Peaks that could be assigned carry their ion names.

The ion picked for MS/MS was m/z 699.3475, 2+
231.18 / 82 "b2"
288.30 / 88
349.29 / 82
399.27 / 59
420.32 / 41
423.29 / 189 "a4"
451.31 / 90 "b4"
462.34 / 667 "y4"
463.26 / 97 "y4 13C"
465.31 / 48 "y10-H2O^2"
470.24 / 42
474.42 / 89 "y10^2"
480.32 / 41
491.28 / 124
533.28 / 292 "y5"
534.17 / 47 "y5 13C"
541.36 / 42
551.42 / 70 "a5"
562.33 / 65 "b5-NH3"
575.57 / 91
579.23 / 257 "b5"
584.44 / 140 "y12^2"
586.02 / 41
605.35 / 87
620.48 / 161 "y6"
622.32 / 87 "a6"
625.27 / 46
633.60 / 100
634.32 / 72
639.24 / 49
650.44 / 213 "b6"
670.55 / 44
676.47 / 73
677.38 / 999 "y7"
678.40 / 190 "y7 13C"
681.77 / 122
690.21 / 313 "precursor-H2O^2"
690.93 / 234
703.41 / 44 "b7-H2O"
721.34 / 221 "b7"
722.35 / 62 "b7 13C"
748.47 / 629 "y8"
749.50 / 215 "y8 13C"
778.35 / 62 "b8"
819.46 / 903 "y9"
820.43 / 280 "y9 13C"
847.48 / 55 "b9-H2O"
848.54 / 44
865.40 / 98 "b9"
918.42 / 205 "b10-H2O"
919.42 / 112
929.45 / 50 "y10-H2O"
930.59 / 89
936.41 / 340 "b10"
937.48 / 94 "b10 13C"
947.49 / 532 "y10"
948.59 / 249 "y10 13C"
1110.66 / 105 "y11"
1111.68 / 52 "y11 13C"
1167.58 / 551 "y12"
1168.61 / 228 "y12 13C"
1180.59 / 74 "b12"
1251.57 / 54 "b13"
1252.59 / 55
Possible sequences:
#1 MVGYQAAGSAPFAK, probability 0.99
Modifications: none
Chemical formula: C63H96N16O18S
Error: -0.3 ppm
Explained intensity: 84%
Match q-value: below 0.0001

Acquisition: Species listed for the study: Bathymodiolus thermophilus and Bathymodiolus azoricus. Digestion enzyme: trypsin. The fragment scans are low resolution (about ±0.5 m/z).